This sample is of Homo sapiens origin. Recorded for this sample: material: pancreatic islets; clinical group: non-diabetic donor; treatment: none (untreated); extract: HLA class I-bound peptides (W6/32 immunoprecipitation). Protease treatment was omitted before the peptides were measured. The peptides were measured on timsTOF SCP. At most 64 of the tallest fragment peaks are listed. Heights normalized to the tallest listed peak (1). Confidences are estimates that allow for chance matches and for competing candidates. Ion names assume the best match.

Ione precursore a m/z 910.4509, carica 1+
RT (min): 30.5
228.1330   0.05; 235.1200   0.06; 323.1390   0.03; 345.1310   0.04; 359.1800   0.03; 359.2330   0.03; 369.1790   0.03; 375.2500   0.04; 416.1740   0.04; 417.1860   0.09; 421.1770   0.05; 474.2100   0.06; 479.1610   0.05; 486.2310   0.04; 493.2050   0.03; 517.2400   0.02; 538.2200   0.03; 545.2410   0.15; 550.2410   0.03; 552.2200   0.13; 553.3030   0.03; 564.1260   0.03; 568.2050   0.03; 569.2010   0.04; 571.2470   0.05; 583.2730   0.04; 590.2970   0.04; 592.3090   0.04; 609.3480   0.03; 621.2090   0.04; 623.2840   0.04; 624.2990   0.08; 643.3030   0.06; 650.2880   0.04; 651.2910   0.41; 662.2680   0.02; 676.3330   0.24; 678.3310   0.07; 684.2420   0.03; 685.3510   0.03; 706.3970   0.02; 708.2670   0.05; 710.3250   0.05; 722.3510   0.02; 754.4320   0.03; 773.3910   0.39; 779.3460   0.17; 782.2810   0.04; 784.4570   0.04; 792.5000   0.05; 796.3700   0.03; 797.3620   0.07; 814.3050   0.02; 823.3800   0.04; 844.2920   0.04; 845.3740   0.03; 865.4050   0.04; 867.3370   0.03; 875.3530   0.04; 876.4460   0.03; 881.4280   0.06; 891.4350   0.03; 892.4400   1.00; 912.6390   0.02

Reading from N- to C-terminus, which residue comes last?
It is leucine or isoleucine (L/I).

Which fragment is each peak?
359.2330  y4
676.3330  y7 +GEM
773.3910  y8 +P
235.1200  b2 +HP
421.1770  b4 +GE
552.2200  b5 +M
651.2910  b6 +V
779.3460  b8 +GA
892.4400  parent-H2O
228.1330  int VGA
359.1800  int MVGA
417.1860  int GEMV
571.2470  int PGEMVG

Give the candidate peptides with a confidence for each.
HPGEMVGAL
Match confidence: 0.98

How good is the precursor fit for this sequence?
The error is +6.4 ppm relative to the theoretical m/z of 910.4451.

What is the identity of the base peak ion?
m/z 892.4400 is parent-H2O: the whole peptide after loss of water.